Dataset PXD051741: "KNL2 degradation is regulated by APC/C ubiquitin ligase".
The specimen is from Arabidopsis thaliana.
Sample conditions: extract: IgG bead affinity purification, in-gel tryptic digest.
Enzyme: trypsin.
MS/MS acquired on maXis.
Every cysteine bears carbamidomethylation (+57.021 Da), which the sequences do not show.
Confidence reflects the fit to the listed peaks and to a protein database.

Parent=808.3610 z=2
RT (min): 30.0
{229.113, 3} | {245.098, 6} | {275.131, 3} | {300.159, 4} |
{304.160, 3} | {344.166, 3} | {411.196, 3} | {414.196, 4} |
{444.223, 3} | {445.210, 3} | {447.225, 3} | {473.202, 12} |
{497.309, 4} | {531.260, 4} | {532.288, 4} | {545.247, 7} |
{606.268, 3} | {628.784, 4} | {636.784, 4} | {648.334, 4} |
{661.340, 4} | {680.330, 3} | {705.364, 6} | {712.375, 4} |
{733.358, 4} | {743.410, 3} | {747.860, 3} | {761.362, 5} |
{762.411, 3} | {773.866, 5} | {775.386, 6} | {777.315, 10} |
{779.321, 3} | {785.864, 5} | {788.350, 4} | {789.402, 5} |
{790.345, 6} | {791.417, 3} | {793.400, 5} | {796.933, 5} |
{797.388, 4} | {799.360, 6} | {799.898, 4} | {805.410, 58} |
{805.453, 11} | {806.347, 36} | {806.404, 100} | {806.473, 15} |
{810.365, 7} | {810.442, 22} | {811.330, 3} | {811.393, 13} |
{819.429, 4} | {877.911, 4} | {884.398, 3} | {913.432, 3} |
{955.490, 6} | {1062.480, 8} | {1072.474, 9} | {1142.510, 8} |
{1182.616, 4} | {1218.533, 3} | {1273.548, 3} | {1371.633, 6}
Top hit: [Delta:H(2)C(2)]-SMVEASTSDYDKEK, 25%; or something unlisted, 75%
Matched peaks:
{229.113, 3} ? | {245.098, 6} b2 | {275.131, 3} ? | {300.159, 4} ? |
{304.160, 3} ? | {344.166, 3} b3 | {411.196, 3} ? | {414.196, 4} ? |
{444.223, 3} ? | {445.210, 3} a4 | {447.225, 3} ? | {473.202, 12} b4 |
{497.309, 4} ? | {531.260, 4} ? | {532.288, 4} ? | {545.247, 7} ? |
{606.268, 3} ? | {628.784, 4} ? | {636.784, 4} y11++ | {648.334, 4} ? |
{661.340, 4} ? | {680.330, 3} ? | {705.364, 6} ? | {712.375, 4} ? |
{733.358, 4} ? | {743.410, 3} ? | {747.860, 3} ? | {761.362, 5} ? |
{762.411, 3} ? | {773.866, 5} ? | {775.386, 6} ? | {777.315, 10} ? |
{779.321, 3} ? | {785.864, 5} ? | {788.350, 4} ? | {789.402, 5} ? |
{790.345, 6} ? | {791.417, 3} ? | {793.400, 5} ? | {796.933, 5} ? |
{797.388, 4} ? | {799.360, 6} precursor-H2O++ | {799.898, 4} ? | {805.410, 58} ? |
{805.453, 11} ? | {806.347, 36} ? | {806.404, 100} ? | {806.473, 15} ? |
{810.365, 7} ? | {810.442, 22} ? | {811.330, 3} ? | {811.393, 13} ? |
{819.429, 4} ? | {877.911, 4} ? | {884.398, 3} y7 | {913.432, 3} ? |
{955.490, 6} ? | {1062.480, 8} ? | {1072.474, 9} y9 | {1142.510, 8} ? |
{1182.616, 4} ? | {1218.533, 3} ? | {1273.548, 3} ? | {1371.633, 6} y12